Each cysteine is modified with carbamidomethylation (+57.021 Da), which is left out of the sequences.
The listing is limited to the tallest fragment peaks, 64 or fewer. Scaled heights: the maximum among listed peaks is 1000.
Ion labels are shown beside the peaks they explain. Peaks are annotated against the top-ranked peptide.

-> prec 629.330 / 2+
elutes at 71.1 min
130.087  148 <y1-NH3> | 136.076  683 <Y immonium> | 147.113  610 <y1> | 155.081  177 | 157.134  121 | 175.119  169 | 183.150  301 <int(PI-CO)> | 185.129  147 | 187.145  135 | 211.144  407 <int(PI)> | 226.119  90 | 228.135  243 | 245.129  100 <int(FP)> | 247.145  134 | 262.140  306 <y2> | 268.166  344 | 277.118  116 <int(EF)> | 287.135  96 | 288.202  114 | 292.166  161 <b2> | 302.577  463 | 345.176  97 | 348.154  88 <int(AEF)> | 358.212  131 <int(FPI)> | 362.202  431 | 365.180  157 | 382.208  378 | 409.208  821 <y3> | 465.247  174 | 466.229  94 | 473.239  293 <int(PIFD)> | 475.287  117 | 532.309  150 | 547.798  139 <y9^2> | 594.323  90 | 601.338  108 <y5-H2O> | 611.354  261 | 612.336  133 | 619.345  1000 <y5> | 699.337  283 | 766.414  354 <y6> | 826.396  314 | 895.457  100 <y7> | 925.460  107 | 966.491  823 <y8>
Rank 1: YKAEFPIFDK - near certain
Modified residues: none | Formula: C62H88N12O16 | Calculated monoisotopic mass: 1256.6441 Da | Intensity explained: 57% | Bonds covered: 8 of 9 | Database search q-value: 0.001 | From protein: Glutathione peroxidase (KK1_046315, A0A151QRF3) | Location: 162-171

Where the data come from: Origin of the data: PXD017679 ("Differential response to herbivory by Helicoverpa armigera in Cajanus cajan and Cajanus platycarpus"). Species: Cajanus cajan. The sample: material: leaf. The proteins underwent trypsin digestion. Spectrometer: Q Exactive HF.